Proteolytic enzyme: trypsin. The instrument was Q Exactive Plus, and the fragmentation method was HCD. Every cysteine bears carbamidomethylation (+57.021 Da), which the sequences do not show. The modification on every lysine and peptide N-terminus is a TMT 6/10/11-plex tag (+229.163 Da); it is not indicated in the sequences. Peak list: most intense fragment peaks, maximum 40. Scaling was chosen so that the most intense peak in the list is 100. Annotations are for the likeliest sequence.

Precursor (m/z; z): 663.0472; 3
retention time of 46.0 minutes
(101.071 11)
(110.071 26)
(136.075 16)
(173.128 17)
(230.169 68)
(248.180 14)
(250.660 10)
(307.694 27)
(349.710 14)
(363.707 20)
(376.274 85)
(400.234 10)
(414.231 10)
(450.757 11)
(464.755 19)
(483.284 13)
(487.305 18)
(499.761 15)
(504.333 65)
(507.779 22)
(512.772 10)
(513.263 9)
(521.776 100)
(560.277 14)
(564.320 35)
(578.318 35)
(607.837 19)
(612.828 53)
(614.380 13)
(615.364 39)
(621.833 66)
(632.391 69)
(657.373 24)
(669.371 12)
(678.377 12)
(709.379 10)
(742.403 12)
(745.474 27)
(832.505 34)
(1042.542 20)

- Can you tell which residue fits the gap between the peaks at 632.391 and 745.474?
  With a residue mass of 113.084, leucine or isoleucine (L/I) matches the gap of 113.083.

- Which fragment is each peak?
  376.274 (y1), 504.333 (y2), 632.391 (y3), 745.474 (y4), 832.505 (y5), 250.660 (b2++), 363.707 (b4++), 414.231 (b5++), 464.755 (b6++), 1042.542 (b7), 521.776 (b7++), 578.318 (b8++), 621.833 (b9++), 678.377 (b10++), 742.403 (b11++), 487.305 (y2-NH3), 614.380 (y3-H2O), 615.364 (y3-NH3), 483.284 (b2-NH3), 709.379 (b4-NH3), 512.772 (b7-H2O++), 513.263 (b7-NH3++), 612.828 (b9-H2O++), 669.371 (b10-H2O++), 657.373 (p-NH3+++), 101.071 (imm Q), 230.169 (cleaved tag)

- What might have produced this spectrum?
  RNPETTNLSIQQK (prob. 0.99)

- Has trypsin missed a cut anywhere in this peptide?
  Missed cleavage count: 1; located after R1.

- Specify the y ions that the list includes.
  y1, y2, y3, y4 and y5.

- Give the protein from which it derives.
  Sentrin-specific protease 6 (Senp6, Q6P7W0), residues 744 to 756.